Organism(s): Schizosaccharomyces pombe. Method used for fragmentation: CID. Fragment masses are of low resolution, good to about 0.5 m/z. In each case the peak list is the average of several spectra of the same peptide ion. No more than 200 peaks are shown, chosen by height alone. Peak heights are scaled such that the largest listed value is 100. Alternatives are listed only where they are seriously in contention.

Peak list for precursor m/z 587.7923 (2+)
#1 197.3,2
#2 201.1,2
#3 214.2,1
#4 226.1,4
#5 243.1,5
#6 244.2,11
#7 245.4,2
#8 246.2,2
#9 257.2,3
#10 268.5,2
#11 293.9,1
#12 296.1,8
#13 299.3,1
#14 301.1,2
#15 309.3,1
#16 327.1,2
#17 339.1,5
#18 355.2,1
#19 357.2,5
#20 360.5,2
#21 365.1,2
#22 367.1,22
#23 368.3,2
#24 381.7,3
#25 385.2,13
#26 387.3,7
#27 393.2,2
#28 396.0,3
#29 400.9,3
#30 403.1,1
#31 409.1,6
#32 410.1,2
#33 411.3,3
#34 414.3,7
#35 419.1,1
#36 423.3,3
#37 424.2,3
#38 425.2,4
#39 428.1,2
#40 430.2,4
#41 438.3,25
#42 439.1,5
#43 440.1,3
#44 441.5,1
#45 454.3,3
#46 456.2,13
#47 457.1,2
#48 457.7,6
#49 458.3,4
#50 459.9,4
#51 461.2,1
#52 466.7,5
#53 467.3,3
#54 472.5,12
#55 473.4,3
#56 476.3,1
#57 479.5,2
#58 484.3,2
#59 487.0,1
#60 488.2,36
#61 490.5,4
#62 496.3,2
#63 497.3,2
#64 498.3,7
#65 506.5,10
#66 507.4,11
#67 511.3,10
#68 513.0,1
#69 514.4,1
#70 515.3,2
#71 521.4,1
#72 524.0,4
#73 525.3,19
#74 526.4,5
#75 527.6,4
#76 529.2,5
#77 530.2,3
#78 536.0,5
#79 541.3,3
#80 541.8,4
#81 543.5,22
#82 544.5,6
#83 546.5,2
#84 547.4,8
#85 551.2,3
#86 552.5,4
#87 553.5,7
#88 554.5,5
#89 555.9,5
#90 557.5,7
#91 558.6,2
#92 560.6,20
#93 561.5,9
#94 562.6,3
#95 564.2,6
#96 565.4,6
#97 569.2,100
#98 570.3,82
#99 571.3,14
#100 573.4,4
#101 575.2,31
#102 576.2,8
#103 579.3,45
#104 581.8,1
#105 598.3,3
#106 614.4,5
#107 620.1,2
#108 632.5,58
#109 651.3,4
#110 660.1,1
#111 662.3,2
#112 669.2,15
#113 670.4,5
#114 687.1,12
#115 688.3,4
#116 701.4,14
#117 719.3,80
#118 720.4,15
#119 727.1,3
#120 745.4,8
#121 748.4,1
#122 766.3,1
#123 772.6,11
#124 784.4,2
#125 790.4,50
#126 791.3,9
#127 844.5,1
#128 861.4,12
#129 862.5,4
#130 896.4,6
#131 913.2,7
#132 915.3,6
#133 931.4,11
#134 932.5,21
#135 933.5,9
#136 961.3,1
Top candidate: EIAAASGSPM[Oxidation]PK, 99%
Modified residues: oxidation on M10
Chemical formula: C49H83N13O18S
Theoretical neutral mass: 1173.5700 Da
Backbone bonds with an ion: 9 of 11
Organism: Schizosaccharomyces pombe
Stretches of unproven order: E1-I2, P11-K12
Fragment matches:
- b2, 243.1
- y2, 244.2
- b3-H2O, 296.1
- a4, 357.2
- b4-H2O, 367.1
- b4-H2O 13C, 368.3
- b4, 385.2
- b5-H2O, 438.3
- b5-H2O 13C, 439.1
- b5, 456.2
- b5 13C, 457.1
- y4, 488.2
- b6-H2O, 525.3
- b6-H2O 13C, 526.4
- y5, 575.2
- y5 13C, 576.2
- y6, 632.5
- y7-H2O, 701.4
- y7, 719.3
- y7 13C, 720.4
- b9, 784.4
- y8, 790.4
- y8 13C, 791.3
- y9, 861.4
- y9 13C, 862.5
- b10, 931.4
- y10, 932.5
- y10 13C, 933.5